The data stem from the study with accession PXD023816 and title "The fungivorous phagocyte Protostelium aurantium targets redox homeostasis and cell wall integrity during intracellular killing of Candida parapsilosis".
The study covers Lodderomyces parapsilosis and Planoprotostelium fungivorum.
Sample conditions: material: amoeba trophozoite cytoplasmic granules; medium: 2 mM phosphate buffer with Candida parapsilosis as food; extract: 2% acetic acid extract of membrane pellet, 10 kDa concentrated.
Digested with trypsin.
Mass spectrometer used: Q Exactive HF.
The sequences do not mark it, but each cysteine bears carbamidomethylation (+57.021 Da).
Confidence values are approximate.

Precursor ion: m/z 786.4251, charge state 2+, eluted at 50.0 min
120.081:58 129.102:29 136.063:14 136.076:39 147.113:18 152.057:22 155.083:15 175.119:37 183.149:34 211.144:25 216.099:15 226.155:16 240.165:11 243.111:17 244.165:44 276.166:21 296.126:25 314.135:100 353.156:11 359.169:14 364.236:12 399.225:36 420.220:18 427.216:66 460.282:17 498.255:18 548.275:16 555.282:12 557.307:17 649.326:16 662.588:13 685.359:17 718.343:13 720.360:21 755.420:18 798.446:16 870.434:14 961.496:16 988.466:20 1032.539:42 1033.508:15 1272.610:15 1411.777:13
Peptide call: LPTDIAYIQNQAPK (firm)
Chemical formula: C71H114N18O22
Intensity explained: 54%
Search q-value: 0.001
Organism: Planoprotostelium fungivorum
Neutral mass: 1570.836 Da
Labelled peaks: 129.102 is y1-H2O, 136.076 is Y immonium, 147.113 is y1, 183.149 is a2, 211.144 is b2, 226.155 is y2-H2O, 244.165 is y2, 296.126 is internal-PTD-H2O, 314.135 is internal-PTD, 399.225 is a4, 427.216 is b4, 498.255 is internal-PTDIA, 557.307 is y5, 685.359 is y6, 798.446 is y7, 961.496 is y8, 1032.539 is y9